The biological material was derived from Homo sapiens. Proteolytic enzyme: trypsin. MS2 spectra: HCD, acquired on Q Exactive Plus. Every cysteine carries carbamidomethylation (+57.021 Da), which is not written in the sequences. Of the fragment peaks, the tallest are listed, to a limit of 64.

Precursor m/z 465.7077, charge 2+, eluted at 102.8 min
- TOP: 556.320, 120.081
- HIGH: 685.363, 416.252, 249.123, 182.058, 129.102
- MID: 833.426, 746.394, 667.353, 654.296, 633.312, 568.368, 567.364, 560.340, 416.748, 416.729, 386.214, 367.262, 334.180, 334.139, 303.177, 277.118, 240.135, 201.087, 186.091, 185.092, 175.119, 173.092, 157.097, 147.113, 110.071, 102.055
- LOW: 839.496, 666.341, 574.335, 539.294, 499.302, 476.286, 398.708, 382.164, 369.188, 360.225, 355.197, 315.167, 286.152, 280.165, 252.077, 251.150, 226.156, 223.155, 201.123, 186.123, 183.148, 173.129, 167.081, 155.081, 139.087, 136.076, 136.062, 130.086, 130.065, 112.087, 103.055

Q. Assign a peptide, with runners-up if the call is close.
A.
* FEGLT[Phospho]QR, 0.99

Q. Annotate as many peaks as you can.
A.
| m/z | ion |
|---|---|
| 120.081 | imm F |
| 556.320 | y5-H3PO4 |
| 249.123 | a2 |
| 685.363 | y6-H3PO4 |
| 175.119 | y1 |
| 386.214 | y3-H3PO4 |
| 277.118 | b2 |
| 102.055 | imm E |
| 303.177 | y2 |
| 654.296 | y5 |
| 334.139 | b3 |
| 499.302 | y4-H3PO4 |
| 286.152 | y2-NH3 |
| 112.087 | imm R-NH3 |

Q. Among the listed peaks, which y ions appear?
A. y1, y2 and y5.